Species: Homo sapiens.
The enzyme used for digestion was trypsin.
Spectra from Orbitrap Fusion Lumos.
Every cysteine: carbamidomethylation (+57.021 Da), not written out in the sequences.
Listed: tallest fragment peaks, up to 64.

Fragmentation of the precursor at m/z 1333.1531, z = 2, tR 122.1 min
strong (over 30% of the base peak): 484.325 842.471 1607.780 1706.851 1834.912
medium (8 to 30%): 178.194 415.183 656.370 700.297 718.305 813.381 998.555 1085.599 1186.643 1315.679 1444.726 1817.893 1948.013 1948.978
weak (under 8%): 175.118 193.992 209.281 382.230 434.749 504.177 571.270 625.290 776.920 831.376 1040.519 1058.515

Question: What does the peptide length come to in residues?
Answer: 25 residues long.

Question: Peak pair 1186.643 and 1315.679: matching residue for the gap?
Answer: The interval measures 129.036 and matches glutamate (E), residue mass 129.043.

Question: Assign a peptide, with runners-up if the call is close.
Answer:
1. LEGDMATIQVYEETSGVSVGDPVLR [very strong, 99%]

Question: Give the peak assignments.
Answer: 175.118 (y1), 415.183 (b4), 484.325 (y4), 656.370 (y6), 700.297 (b7-18), 718.305 (b7), 813.381 (b8-18), 842.471 (y8), 998.555 (y10), 1058.515 (b10), 1085.599 (y11), 1186.643 (y12), 1315.679 (y13), 1444.726 (y14), 1607.780 (y15), 1706.851 (y16), 1817.893 (y17-17), 1834.912 (y17), 1948.013 (y18)

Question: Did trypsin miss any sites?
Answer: Zero missed sites.

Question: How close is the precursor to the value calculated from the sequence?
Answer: The calculated m/z equals 1333.1549; accordingly, the error equals -1.4 ppm.

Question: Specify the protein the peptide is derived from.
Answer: V-type proton ATPase catalytic subunit A (ATP6V1A, P38606), residues 57 to 81.

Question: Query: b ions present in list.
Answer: b4, b7 and b10.